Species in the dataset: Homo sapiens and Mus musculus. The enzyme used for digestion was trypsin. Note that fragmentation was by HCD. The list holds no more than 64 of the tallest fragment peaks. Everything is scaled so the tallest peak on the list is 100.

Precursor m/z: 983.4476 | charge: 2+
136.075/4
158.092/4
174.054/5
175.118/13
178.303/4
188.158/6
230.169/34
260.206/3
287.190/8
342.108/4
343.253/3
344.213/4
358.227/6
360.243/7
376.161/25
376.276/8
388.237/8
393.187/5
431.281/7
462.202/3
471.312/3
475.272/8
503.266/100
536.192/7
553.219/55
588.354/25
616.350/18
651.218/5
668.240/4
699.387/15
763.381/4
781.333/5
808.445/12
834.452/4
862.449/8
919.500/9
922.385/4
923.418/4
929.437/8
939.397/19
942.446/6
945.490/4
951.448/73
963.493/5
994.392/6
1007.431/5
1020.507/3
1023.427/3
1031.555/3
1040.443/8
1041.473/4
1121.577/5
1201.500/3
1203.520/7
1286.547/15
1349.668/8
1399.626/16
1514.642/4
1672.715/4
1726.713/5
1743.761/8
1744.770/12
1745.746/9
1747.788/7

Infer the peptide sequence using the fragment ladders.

The neutral mass is 1964.881 Da for the 2+ precursor at m/z 983.4476.

The y series goes from the C-terminus, and its starting value is water plus a proton (19.018):
y1 175.118: +156.100 = R
y? 393.187: +218.069 = maybe A + M(+15.99), or M + S; order not shown
y? 553.219: +160.032 = C(+57.02)
y? 668.240: +115.021 = D
y? 781.333: +113.093 = L/I
y? 939.397: +158.064 = maybe A + S, or G + T; order not shown
y? 1040.443: +101.046 = T
y? 1203.520: +163.077 = Y
Difference between MH+ and the last y ion: 762.37 = a stretch that the mass alone does not identify

b series, read from the N-terminus, beginning at a proton (1.007):
b1 287.190: +286.183 = G with the terminal +229.16
b2 388.237: +101.047 = T
b3 503.266: +115.029 = D
b4 616.350: +113.084 = L/I
b5 763.381: +147.031 = M(+15.99)

What the steps support is [+229.1629]-GTDLM[+15.9949]YT[158.064 Da]LDC[+57.0215][218.069 Da]R; they leave the rest open. L stands for leucine or isoleucine, which have the same mass.

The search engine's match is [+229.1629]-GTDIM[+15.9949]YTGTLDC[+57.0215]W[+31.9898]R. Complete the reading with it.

Gap 158.064 -> GT (158.069)
Gap 218.069 -> W[+31.9898] (218.069)
Total: 1964.881 Da calculated, 1964.881 Da from the precursor.

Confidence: probable, 90%
Peak identities: imm Y at 136.075, y1-NH3 at 158.092, y1 at 175.118, tag ion at 230.169, b1 at 287.190, a2 at 360.243, y2-NH3 at 376.161, b2 at 388.237, y2 at 393.187, a3 at 475.272, b3 at 503.266, y3-NH3 at 536.192, y3 at 553.219, a4 at 588.354, b4 at 616.350, y4-NH3 at 651.218, y4 at 668.240, b5-CH4SO at 699.387, b5 at 763.381, y5 at 781.333, b6-CH4SO at 862.449, y7-NH3 at 922.385, y7 at 939.397, precursor-CH4SO²⁺ at 951.448, b7-CH4SO at 963.493, y8-NH3 at 1023.427, y8 at 1040.443, y9 at 1203.520, y10-CH4SO at 1286.547, b11-CH4SO at 1349.668, y11-CH4SO at 1399.626